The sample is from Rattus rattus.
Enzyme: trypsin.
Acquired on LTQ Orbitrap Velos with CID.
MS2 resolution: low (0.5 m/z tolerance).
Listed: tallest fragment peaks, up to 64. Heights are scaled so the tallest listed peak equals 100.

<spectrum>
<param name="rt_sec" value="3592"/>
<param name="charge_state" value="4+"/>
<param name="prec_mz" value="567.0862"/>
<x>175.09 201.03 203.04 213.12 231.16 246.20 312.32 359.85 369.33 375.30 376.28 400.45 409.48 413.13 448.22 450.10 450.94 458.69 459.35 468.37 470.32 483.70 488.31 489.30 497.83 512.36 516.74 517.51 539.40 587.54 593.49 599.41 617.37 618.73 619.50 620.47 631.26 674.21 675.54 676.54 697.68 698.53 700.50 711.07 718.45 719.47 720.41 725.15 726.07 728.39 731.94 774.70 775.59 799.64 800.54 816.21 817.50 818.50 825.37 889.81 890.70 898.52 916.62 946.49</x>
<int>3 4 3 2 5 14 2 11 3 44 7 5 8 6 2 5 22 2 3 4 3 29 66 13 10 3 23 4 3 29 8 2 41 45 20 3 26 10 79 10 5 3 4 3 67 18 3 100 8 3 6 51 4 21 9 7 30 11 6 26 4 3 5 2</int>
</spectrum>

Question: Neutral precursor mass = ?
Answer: 2264.316 Da, i.e. (m/z − 1.00728) × 4.

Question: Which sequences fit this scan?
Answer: [iTRAQ8plex]-K[iTRAQ8plex]QELELVVTELEAR
Confidence in the match: 0.99

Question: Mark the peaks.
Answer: b7 2+ at 725.15; b6 2+ at 675.54; y6 at 718.45; y4 at 488.31; b8 2+ at 774.70; b5 2+ at 618.73; y3 at 375.30; y5 at 617.37; y7 at 817.50; b10 2+ at 889.81; y6 isotope at 719.47; y2 at 246.20; y4 isotope at 489.30; y6 2+ at 359.85; y7 isotope at 818.50; b3 2+ at 497.83; y7 2+ at 409.48; y3 isotope at 376.28; y8 at 916.62; y6-H2O at 700.50; y1 at 175.09; y8-H2O at 898.52; b1 2+ at 369.33; y4-H2O at 470.32; y5-H2O at 599.41

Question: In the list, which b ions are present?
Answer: b1, b3, b5, b6, b7, b8 and b10.

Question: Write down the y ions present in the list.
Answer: y1, y2, y3, y4, y5, y6, y7 and y8.

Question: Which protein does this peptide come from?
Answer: Myosin heavy chain 14 (Myh14, A0A8I6A9A3, Rattus norvegicus), residues 979 to 992.